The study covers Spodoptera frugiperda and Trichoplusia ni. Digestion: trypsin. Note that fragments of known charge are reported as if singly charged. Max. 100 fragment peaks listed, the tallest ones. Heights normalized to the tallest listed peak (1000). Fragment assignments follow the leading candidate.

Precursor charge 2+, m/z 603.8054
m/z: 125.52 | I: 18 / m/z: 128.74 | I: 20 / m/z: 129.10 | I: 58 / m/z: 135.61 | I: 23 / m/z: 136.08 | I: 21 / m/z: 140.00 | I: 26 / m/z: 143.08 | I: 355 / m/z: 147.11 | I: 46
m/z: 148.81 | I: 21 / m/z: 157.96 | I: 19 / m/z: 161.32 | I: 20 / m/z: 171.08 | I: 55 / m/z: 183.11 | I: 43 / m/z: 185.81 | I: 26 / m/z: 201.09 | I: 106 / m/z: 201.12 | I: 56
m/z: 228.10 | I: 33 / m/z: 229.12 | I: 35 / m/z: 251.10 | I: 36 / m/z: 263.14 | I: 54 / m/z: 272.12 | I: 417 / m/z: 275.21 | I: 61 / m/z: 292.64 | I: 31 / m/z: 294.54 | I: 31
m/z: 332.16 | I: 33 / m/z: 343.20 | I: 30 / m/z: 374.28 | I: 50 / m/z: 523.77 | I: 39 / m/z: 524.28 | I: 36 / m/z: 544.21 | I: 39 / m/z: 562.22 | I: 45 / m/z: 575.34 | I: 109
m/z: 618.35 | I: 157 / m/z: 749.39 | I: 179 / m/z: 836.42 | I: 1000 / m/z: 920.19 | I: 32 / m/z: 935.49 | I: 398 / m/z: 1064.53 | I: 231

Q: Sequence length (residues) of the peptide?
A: Residue count: 11.

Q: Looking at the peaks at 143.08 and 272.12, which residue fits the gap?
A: The residue matching the gap of 129.04 is glutamate (E), residue mass 129.04.

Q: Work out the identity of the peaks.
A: y1 +K 147.11 | y2 +K 275.21 | y3 +V 374.28 | y5 +ED 618.35 | y6 +M 749.39 | y7 +S 836.42 | y8 +V 935.49 | y9 +E 1064.53 | b2 +AA 143.08 | b3 +E 272.12 | y1-H2O 129.10 | y9-H2O 2+ 523.77 | internal AE 201.09 | internal EV-CO 201.12 | internal EV 229.12 | internal DVK 343.20

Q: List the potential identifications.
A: AAEVSMEDVKK
Posterior probability: 99%

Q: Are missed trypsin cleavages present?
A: 1 (after K10).

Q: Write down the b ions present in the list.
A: b2 and b3.

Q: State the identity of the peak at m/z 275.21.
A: The peak at m/z 275.21 is assigned to y2, which represents the last 2 residues (KK), charge 1+.